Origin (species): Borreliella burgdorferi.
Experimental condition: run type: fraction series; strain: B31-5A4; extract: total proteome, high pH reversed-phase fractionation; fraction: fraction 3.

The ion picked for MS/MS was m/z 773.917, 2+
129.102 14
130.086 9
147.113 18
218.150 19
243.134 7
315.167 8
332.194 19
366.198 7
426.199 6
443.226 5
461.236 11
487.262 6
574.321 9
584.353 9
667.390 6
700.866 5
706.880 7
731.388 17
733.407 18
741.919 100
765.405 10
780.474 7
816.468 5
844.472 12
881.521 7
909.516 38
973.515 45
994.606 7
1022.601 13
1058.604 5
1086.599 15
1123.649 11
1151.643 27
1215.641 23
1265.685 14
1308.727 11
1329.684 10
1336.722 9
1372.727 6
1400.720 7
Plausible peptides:
1) RLNSLM(ox)LEIENAK (0.99)
Modified residues: oxidation on M6
Calculated monoisotopic mass: 1545.8185 Da
Share of listed intensity explained: 89%
Cleavages seen: 8 of 12
Order not fixed by the main ion series: R1-L5
Matched peaks: 129.102 y_1-H2O; 130.086 y_1-NH3; 147.113 y_1; 218.150 y_2; 243.134 internal-LE; 315.167 y_3-NH3; 332.194 y_3; 366.198 b_6²⁺; 443.226 y_4-H2O; 461.236 y_4; 487.262 b_8²⁺; 574.321 y_5; 584.353 b_5; 667.390 b_6-CH4SO; 700.866 b_12²⁺; 731.388 b_6; 741.919 precursor-CH4SO²⁺; 765.405 precursor-NH3²⁺; 780.474 b_7-CH4SO; 816.468 a_7; 844.472 b_7; 909.516 b_8-CH4SO; 973.515 b_8; 1022.601 b_9-CH4SO; 1058.604 a_9; 1086.599 b_9; 1151.643 b_10-CH4SO; 1215.641 b_10; 1265.685 b_11-CH4SO; 1329.684 b_11; 1336.722 b_12-CH4SO; 1372.727 y_12-H2O; 1400.720 b_12